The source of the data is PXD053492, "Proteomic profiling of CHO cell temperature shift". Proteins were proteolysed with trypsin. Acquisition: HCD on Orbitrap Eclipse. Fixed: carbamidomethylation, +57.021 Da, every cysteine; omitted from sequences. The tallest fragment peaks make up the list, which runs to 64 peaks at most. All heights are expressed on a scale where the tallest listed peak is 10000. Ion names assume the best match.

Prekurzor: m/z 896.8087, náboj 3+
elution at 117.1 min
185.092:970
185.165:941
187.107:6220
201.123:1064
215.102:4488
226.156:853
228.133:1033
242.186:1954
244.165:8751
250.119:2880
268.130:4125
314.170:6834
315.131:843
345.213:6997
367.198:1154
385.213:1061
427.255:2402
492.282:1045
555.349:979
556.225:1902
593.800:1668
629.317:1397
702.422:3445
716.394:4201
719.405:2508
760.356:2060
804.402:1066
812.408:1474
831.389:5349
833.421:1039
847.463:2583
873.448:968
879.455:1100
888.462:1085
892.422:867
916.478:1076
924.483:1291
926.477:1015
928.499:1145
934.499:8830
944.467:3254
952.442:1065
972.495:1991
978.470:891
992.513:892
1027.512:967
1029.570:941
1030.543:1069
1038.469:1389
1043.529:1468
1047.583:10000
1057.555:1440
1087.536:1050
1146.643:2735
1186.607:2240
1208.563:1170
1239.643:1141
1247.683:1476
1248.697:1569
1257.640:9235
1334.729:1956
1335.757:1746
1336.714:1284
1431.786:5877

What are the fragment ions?
ion	m/z
int PS	185.092
a2+	187.107
int TV	201.123
b2+	215.102
y2-H2O+	226.156
int NL	228.133
int IK	242.186
y2+	244.165
b3+	314.170
y3+	345.213
b4+	427.255
y4+	492.282
b5+	555.349
int PEEEA	556.225
b10++	593.800
b11++	629.317
b6+	702.422
y13++	716.394
y6+	719.405
b15-H2O++	812.408
y7+	847.463
y8-H2O+	916.478
b8+	928.499
y8+	934.499
y9-H2O+	1029.570
y9-NH3+	1030.543
y9+	1047.583
b9+	1057.555
y10+	1146.643
b10+	1186.607
y11+	1247.683
y11+ iso1	1248.697
b11+	1257.640
y12+	1334.729
y13+	1431.786

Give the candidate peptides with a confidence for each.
{"DVVIKFPEEEAPSTVLSQNLFTPK": 0.99}

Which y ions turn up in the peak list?
y2, y3, y4, y6, y7, y8, y9, y10, y11, y12 and y13.